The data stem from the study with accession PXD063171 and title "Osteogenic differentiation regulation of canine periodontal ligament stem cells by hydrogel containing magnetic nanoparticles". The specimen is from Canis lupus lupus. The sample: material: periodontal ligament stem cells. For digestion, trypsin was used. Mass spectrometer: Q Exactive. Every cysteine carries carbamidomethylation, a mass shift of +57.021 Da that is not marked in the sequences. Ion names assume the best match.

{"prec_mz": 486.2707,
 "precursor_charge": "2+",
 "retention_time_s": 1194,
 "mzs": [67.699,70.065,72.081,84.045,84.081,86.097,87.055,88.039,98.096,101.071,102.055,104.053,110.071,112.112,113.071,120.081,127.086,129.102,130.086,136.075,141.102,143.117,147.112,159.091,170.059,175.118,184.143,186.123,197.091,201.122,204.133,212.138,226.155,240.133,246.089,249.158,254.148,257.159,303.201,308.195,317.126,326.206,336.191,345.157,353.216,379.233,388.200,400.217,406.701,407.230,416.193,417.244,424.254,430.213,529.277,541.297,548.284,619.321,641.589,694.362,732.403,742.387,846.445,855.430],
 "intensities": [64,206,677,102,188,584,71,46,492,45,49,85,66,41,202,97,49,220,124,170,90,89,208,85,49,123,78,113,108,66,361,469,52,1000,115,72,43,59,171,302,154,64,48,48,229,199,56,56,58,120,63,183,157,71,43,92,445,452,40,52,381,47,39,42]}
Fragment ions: y1 (147.112), y2 (204.133), y3 (303.201), y4 (417.244), y5 (548.284), y6 (619.321), y7 (732.403), y8 (846.445), b2 (240.133), b3 (353.216), b4 (424.254), y1-18 (129.102), y1-17 (130.086), y2-18 (186.123), y4-17 (400.217), b3-17 (336.191), b4-17 (407.230), a1 (98.096), a2 (212.138), internal MN (246.089), internal AMN (317.126), internal MNV (345.157), internal AMNV (416.193), internal NLAM (430.213), imm(V) (72.081), imm(K-17) (84.081), imm(L/I) (86.097), imm(N) (87.055), imm(M) (104.053)
Top candidate: [Delta:H(2)C(2)]-VNLAMNVGK
Probability: 0.85
PTMs: an acetaldehyde adduct on the N-terminus
Precursor mass error: -0.1 ppm
Explained intensity: 71%
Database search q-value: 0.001
Observed mass: 970.527 Da
Residues whose order the peaks leave open: none